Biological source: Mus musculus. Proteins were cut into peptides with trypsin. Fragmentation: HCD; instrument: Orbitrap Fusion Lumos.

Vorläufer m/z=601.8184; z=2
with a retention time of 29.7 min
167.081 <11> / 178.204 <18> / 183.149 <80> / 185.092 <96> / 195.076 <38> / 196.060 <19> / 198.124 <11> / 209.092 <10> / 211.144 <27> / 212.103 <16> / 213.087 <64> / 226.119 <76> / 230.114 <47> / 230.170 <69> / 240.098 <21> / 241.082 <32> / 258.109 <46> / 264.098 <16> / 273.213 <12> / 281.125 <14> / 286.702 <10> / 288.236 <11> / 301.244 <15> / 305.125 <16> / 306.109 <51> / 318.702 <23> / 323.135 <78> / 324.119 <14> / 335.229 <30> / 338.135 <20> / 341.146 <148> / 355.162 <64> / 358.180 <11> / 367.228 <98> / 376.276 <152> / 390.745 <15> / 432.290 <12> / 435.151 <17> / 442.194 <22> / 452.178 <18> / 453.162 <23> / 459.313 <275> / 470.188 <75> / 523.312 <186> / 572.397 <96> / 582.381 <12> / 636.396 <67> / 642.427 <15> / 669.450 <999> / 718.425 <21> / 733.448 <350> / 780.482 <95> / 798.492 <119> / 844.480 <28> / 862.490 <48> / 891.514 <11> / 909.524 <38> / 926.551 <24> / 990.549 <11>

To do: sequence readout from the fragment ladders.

With a charge of 2+, the precursor at m/z 601.8184 amounts to 1201.622 Da as a neutral molecule.

From the C-terminus, the y series, with water plus one proton (19.018) as its origin:
y1 376.276: +357.258 = K(+229.16)
y2 523.312: +147.036 = M(+15.99)
y3 636.396: +113.084 = L/I
y4 733.448: +97.052 = P
y5 862.490: +129.042 = E
y6 990.549: +128.059 = Q
Taking the last y ion from MH+ leaves 212.08 = a gap, perhaps D + P

From the N-terminus, the b series, with one proton (1.007) as its origin:
b2 213.087: +212.080 = a gap, perhaps D + P
b3 341.146: +128.059 = Q
b4 470.188: +129.042 = E

These steps get as far as {212.080}QEPLM(+15.99)K(+229.16), leaving the gaps open. L is written for L/I.

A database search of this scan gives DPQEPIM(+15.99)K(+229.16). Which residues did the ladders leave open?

DP weighs 212.080, for the gap of 212.080.
Peptide mass: 1201.622 Da (calculated).

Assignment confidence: firm, 99%
Explained peaks:
a2 185.092
b2-18 195.076
b2 213.087
intact tag 230.170
b3-18 323.135
b3-17 324.119
y4-64^2 335.229
b3 341.146
internal PQE 355.162
internal PIM(+15.99) 358.180
y4^2 367.228
y1 376.276
a4 442.194
b4-18 452.178
b4-17 453.162
y2-64 459.313
b4 470.188
y2 523.312
y3-64 572.397
y3 636.396
y4-64 669.450
y4 733.448
y5-64 798.492
y5-18 844.480
y5 862.490
y6-64 926.551
y6 990.549